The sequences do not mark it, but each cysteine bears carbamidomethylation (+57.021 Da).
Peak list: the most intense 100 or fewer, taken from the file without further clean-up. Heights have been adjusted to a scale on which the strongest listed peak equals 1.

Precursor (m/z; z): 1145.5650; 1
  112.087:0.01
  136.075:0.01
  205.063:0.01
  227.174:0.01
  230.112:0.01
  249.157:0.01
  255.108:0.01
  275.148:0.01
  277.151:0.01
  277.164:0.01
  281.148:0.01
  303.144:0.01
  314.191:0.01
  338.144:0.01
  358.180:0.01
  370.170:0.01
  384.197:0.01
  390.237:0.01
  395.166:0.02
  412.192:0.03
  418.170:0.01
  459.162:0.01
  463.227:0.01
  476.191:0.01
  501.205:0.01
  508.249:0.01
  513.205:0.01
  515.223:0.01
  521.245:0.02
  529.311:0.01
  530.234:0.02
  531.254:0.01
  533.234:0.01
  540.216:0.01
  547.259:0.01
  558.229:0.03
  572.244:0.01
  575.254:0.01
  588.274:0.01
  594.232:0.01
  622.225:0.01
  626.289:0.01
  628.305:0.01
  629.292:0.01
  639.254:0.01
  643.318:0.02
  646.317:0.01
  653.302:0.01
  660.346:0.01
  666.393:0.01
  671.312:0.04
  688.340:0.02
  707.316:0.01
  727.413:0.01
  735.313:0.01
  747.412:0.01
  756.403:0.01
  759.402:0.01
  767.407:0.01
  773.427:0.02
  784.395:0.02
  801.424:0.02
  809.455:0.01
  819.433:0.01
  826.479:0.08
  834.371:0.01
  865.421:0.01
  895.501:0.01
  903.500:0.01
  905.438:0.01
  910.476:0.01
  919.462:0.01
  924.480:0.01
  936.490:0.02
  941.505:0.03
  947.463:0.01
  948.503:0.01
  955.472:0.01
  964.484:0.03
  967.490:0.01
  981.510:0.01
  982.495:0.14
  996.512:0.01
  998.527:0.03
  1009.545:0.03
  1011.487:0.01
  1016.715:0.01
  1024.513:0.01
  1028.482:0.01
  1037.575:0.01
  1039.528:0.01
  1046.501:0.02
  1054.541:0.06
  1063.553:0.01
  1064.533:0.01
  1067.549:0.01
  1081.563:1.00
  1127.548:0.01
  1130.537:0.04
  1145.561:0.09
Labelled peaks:
* 112.087 = immonium R-NH3
* 136.075 = immonium Y
* 205.063 = b_2
* 281.148 = y_2
* 412.192 = b_4-CH4SO
* 459.162 = b_4-NH3
* 476.191 = b_4
* 575.254 = b_5-CH4SO
* 622.225 = b_5-NH3
* 639.254 = b_5
* 688.340 = b_6-CH4SO
* 735.313 = b_6-NH3
* 801.424 = b_7-CH4SO
* 809.455 = y_6-NH3
* 826.479 = y_6
* 865.421 = b_7
* 924.480 = y_7-NH3
* 941.505 = y_7
* 964.484 = b_8-CH4SO
* 1028.482 = b_8
* 1081.563 = p-CH4SO
* 1127.548 = p-H2O
* 1145.561 = p
Suggested sequence: GM[Oxidation]DRYLIYV, 0.90
Mass error: -0.8 ppm
Bond coverage: 6 of 8
Source protein: Integrin beta-2 (ITGB2, P05107)
Residues: 681-689
Precursor neutral mass: 1144.558 Da

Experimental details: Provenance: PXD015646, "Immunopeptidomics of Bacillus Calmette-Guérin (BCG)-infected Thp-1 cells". Sample details: organism: Homo sapiens infected with Mycobacterium bovis BCG; strain: THP-1; material: macrophage-like cells (PMA-differentiated); treatment: infection with BCG-GFP; extract: HLA class I-bound peptides (W6/32 immunoprecipitation); fraction: pooled odd HPLC fractions. The peptides were measured without protease digestion. The instrument in this experiment was Orbitrap Fusion Lumos.